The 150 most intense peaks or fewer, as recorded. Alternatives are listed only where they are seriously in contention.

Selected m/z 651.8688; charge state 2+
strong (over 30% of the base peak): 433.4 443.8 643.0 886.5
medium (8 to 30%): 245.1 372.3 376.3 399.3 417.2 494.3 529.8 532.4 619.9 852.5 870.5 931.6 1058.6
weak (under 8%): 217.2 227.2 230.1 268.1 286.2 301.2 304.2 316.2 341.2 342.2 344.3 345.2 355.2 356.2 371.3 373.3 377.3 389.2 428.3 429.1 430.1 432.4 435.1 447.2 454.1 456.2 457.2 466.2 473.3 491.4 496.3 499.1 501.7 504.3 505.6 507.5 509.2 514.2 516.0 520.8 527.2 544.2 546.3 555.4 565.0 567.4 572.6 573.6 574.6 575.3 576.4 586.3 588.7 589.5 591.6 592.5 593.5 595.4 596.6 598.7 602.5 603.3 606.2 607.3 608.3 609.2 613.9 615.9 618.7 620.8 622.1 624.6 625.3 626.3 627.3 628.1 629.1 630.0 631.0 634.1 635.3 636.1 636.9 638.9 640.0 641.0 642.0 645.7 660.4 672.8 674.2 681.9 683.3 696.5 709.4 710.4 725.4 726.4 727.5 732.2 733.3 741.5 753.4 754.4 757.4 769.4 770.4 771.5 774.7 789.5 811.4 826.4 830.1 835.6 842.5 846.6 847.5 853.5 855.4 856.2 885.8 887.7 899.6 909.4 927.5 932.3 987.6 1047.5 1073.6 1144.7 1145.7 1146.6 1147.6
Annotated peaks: [(376.3, "y1+ +K[TMT6plex]"), (433.4, "y2+ +G"), (532.4, "y3+ +V"), (660.4, "y4+ +Q"), (789.5, "y5+ +E"), (886.5, "y6+ +P"), (443.8, "y6++"), (987.6, "y7+ +T"), (494.3, "y7++"), (1058.6, "y8+ +A"), (529.8, "y8++"), (595.4, "y9++ +M"), (245.1, "b2+ +IM"), (316.2, "b3+ +A"), (417.2, "b4+ +T"), (870.5, "b8+"), (927.5, "b9+ +G"), (399.3, "b4-H2O+"), (625.3, "b6-H2O+"), (626.3, "b6-NH3+"), (753.4, "b7-H2O+"), (852.5, "b8-H2O+"), (217.2, "a2+"), (389.2, "a4+"), (643.0, "parent-H2O++"), (377.3, "y1+ iso1"), (627.3, "b6-NH3+ iso1"), (754.4, "b7-H2O+ iso1"), (853.5, "b8-H2O+ iso1"), (887.7, "y6+ iso1")]
Peptide candidates:
#1 IMATPEQVGK[TMT6plex] (confidence 0.99)
Formula: C54[13C]4H100N13[15N]O17S
Calculated monoisotopic mass: 1301.7216 Da
Precursor mass error: +1.1 ppm
Share of listed intensity explained: 68%
Bonds covered: 9 of 9
Protein's organism: Homo sapiens
Measured neutral mass: 1301.723 Da
Residues whose order the peaks leave open: none

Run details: Source organism: Homo sapiens. Sample details: run type: fraction series; strain: Jurkat; material: cells; health: T-cell acute lymphoblastic leukemia cell line; time: 4 hours; tmt channels: vehicle (DMSO) x3, ALV1 1 µM, ALV2 1 µM; fraction: 9. The proteins were cleaved with trypsin. Precursors were fragmented using CID; instrument: Orbitrap Fusion Lumos. Fragment m/z values are accurate only to about 0.5.